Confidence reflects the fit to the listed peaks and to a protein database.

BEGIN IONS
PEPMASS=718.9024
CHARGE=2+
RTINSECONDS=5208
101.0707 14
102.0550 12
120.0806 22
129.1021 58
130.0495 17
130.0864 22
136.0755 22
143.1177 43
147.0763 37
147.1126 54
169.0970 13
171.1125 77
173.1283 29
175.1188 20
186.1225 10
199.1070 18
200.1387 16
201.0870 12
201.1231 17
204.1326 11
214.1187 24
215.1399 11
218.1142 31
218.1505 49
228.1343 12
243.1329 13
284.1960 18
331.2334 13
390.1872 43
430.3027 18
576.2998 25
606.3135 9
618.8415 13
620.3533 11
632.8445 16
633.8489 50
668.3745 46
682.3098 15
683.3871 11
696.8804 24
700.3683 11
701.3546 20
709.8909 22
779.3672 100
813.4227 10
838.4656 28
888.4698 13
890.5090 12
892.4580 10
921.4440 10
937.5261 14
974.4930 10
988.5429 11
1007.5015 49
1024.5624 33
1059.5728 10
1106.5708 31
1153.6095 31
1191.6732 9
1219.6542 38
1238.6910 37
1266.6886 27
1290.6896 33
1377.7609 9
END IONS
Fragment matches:
y1 147.1126
y2 218.1505
y3 331.2334
y4 430.3027
y8 838.4656
y9 937.5261
y10 1024.5624
y11 1153.6095
y12 1266.6886
y12 2+ 633.8489
y13 2+ 683.3871
b2 171.1125
b3 284.1960
b10 1007.5015
b11 1106.5708
b12 1219.6542
b13 1290.6896
y1-H2O 129.1021
y1-NH3 130.0864
y2-H2O 200.1387
y2-NH3 201.1231
a2 143.1177
precursor-H2O 2+ 709.8909
int(IT) 215.1399
int(LE) 243.1329
E immonium 102.0550
Assignment: AVLESVGITDVLAK plus a sodium ion in place of a proton (+21.982 Da), site not determined
Match confidence: probable
Competing matches: none
Precursor neutral mass: 1435.790 Da

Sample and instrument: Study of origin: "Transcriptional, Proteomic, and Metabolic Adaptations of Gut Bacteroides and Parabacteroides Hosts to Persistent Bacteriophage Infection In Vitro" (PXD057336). The digesting enzyme was trypsin. These are HCD spectra acquired on Orbitrap Exploris 480.